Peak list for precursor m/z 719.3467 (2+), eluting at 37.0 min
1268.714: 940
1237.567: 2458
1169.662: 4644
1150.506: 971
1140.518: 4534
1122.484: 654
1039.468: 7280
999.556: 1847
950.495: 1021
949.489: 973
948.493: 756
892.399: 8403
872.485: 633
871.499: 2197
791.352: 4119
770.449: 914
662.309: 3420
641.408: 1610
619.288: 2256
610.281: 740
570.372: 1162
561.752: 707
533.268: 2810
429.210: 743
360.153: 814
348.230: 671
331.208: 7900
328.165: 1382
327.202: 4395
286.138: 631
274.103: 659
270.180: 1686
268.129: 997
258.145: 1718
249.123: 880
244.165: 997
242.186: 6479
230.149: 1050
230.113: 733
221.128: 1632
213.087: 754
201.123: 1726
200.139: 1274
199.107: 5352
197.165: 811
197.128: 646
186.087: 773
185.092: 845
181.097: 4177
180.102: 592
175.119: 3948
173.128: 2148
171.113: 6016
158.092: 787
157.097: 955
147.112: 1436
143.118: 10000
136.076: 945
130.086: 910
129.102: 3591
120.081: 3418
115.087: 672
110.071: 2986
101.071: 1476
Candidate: ISPTFTEESDGVR
Match confidence: 0.99
Formula: C61H96N16O24 | Bond coverage: 9 of 12 | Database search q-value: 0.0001 | Residues the ladder does not order: I1-S2, S9-D10, G11-V12
Peak identities: 175.119 -> y1 +R | 331.208 -> y3 +GV | 533.268 -> y5 +SD | 662.309 -> y6 +E | 791.352 -> y7 +E | 892.399 -> y8 +T | 1039.468 -> y9 +F | 1140.518 -> y10 +T | 1237.567 -> y11 +P | 619.288 -> y11++ | 201.123 -> b2 +IS | 158.092 -> y1-NH3 | 429.210 -> y4-NH3 | 561.752 -> y10-H2O++ | 610.281 -> y11-H2O++ | 173.128 -> a2 | 270.180 -> a3 | 129.102 -> internal-GV-CO | 157.097 -> internal-GV | 171.113 -> internal-PT-CO | 181.097 -> internal-PT-H2O | 185.092 -> internal-SP | 199.107 -> internal-PT | 221.128 -> internal-TF-CO | 249.123 -> internal-TF | 268.129 -> internal-SPT-H2O | 286.138 -> internal-SPT | 120.081 -> imm F

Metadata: Taxon: Escherichia coli. The sample was digested using trypsin. Setup: Q Exactive, HCD.